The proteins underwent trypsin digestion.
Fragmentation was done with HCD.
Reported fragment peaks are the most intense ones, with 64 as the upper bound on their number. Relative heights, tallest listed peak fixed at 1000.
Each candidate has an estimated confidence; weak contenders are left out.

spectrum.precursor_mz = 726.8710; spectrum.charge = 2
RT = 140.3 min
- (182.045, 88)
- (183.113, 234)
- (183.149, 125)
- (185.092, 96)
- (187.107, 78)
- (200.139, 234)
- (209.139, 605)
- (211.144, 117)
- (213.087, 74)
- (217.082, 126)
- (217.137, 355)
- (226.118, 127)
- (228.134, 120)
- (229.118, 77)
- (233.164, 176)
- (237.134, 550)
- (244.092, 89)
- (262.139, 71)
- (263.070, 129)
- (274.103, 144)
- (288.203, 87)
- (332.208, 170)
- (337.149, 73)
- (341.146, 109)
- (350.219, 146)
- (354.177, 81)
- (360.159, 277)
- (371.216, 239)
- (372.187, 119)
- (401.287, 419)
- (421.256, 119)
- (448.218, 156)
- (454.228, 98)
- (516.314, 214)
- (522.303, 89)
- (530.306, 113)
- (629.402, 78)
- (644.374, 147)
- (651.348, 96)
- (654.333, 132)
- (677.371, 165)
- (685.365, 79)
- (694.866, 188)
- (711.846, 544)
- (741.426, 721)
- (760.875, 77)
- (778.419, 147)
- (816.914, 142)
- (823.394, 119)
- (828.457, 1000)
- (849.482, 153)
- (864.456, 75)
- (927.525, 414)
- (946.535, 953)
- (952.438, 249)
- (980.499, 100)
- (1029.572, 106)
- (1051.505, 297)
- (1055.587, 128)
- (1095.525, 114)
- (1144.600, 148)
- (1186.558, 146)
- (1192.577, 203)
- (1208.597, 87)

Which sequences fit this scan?
MIDM(ox)PGYIDLLR [fairly confident, 90%]

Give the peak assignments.
217.137 a2
288.203 y2
360.159 b3
401.287 y3
516.314 y4
629.402 y5
694.866 precursor-CH4SO++
849.482 y7
946.535 y8
1029.572 y9-CH4SO
1144.600 y10-CH4SO
1208.597 y10

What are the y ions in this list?
y2, y3, y4, y5, y7, y8 and y10.